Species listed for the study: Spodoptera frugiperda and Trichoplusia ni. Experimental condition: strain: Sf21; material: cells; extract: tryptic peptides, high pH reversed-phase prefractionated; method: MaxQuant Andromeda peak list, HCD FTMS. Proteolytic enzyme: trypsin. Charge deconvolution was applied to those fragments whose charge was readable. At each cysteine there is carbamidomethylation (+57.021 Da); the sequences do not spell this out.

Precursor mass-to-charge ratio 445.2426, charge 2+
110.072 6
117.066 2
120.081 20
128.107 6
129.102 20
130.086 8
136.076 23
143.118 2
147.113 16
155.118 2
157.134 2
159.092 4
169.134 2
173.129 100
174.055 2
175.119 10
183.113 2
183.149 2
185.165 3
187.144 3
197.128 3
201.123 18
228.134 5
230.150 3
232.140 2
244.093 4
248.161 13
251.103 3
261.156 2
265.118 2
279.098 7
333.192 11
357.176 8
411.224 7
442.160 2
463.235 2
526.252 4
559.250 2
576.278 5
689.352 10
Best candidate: LSIGGEWK, 65%; or TVINEWK, 10%
Peaks accounted for (best match): 129.10 = y1-H2O, 130.09 = y1-NH3, 147.11 = y1, 159.09 = W immonium, 173.13 = a2, 183.11 = b2-H2O, 201.12 = b2, 228.13 = int(IGG), 244.09 = int(GGE), 333.19 = y2, 357.18 = int(IGGE), 559.25 = y5-NH3, 576.28 = y5